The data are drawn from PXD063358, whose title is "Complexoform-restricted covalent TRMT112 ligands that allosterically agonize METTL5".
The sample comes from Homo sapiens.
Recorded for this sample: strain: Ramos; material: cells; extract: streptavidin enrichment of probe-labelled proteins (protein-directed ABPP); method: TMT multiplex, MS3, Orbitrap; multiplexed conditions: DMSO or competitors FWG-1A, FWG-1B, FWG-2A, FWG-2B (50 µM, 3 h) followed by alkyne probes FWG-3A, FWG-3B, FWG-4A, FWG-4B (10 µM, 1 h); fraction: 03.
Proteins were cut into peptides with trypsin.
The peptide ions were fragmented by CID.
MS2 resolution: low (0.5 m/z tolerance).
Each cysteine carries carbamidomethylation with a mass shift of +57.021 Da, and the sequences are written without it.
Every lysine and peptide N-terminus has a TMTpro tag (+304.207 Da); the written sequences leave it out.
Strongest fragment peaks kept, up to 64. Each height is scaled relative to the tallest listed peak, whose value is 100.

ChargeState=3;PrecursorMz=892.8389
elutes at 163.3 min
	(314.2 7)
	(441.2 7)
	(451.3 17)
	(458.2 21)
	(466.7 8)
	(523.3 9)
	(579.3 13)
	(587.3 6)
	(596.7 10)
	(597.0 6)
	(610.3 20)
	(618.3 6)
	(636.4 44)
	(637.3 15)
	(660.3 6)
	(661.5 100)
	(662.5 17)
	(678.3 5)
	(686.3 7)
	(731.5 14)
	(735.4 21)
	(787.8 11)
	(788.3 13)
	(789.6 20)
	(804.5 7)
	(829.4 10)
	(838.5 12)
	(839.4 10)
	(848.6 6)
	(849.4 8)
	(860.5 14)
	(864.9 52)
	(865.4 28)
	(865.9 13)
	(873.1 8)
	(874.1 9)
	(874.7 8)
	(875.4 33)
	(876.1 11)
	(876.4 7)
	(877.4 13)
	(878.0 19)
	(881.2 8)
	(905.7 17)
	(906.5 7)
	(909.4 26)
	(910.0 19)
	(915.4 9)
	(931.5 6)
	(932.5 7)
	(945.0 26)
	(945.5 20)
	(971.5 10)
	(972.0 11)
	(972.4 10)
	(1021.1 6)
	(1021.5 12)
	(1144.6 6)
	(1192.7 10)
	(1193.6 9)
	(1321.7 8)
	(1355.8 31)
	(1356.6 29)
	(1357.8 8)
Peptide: LQAPM(+15.99)ALFYPATFGIVGQK [secure]
PTMs: oxidation on M5 | Calculated mass: 2675.5006 Da | Precursor mass error: -2.1 ppm | Matched intensity: 42% | Backbone bonds with an ion: 9 of 18 | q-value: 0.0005 | Protein: Actin-related protein 8 (ACTR8, Q9H981) | Order taken from the database: L1-A6, L7-F8, P10-F13
Peaks accounted for:
	(314.2 7) <unknown>
	(441.2 7) <unknown>
	(451.3 17) <y1>
	(458.2 21) <unknown>
	(466.7 8) <b6²⁺>
	(523.3 9) <unknown>
	(579.3 13) <y2>
	(587.3 6) <unknown>
	(596.7 10) <unknown>
	(597.0 6) <unknown>
	(610.3 20) <unknown>
	(618.3 6) <y3-H2O>
	(636.4 44) <y3>
	(637.3 15) <y3 M+1>
	(660.3 6) <unknown>
	(661.5 100) <y10²⁺>
	(662.5 17) <unknown>
	(678.3 5) <b9²⁺>
	(686.3 7) <unknown>
	(731.5 14) <unknown>
	(735.4 21) <y4>
	(787.8 11) <unknown>
	(788.3 13) <unknown>
	(789.6 20) <unknown>
	(804.5 7) <unknown>
	(829.4 10) <unknown>
	(838.5 12) <unknown>
	(839.4 10) <unknown>
	(848.6 6) <y5>
	(849.4 8) <unknown>
	(860.5 14) <unknown>
	(864.9 52) <unknown>
	(865.4 28) <unknown>
	(865.9 13) <unknown>
	(873.1 8) <y13²⁺>
	(874.1 9) <unknown>
	(874.7 8) <unknown>
	(875.4 33) <unknown>
	(876.1 11) <unknown>
	(876.4 7) <unknown>
	(877.4 13) <b13-H2O²⁺>
	(878.0 19) <unknown>
	(881.2 8) <unknown>
	(905.7 17) <y6>
	(906.5 7) <y6 M+1>
	(909.4 26) <unknown>
	(910.0 19) <unknown>
	(915.4 9) <b6-NH3 or b14²⁺>
	(931.5 6) <unknown>
	(932.5 7) <b6>
	(945.0 26) <unknown>
	(945.5 20) <unknown>
	(971.5 10) <unknown>
	(972.0 11) <b15²⁺>
	(972.4 10) <unknown>
	(1021.1 6) <b16²⁺>
	(1021.5 12) <unknown>
	(1144.6 6) <unknown>
	(1192.7 10) <b8>
	(1193.6 9) <b8 M+1>
	(1321.7 8) <y10>
	(1355.8 31) <b9>
	(1356.6 29) <b9 M+1>
	(1357.8 8) <unknown>